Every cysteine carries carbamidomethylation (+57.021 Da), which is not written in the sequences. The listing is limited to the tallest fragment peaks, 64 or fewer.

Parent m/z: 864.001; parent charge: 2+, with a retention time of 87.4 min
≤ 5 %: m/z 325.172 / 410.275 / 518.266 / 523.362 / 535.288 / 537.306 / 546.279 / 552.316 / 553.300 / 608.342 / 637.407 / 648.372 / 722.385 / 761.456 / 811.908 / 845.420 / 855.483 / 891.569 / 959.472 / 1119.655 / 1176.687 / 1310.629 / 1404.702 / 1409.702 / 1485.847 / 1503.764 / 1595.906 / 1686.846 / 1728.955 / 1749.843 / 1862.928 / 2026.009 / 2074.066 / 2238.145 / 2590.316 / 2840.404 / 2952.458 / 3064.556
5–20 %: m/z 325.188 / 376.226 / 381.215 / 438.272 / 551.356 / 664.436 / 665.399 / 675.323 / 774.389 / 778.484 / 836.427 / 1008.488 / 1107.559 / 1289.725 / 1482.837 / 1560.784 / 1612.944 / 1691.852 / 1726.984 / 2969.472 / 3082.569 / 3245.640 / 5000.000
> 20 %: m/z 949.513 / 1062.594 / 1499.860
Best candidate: NLPLNLVINNAGIFSK [75%]
Neutral mass: 1725.987 Da
Ions assigned:
325.188 b3
381.215 y3
410.275 a4
438.272 b4
535.288 b5-NH3
552.316 b5
637.407 a6
648.372 b6-NH3
665.399 b6
855.483 prec-NH3++
1062.594 y10
1176.687 b11
1289.725 y12
1482.837 y14-NH3
1499.860 y14
1595.906 y15-NH3
1612.944 y15
1726.984 prec

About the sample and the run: Sample species: Adineta vaga. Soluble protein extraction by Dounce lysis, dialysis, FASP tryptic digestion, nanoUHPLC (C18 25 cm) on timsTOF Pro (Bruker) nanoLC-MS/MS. Conditions of this sample: material: whole animal soluble protein extract. The digestion used trypsin. Instrument used: timsTOF Pro.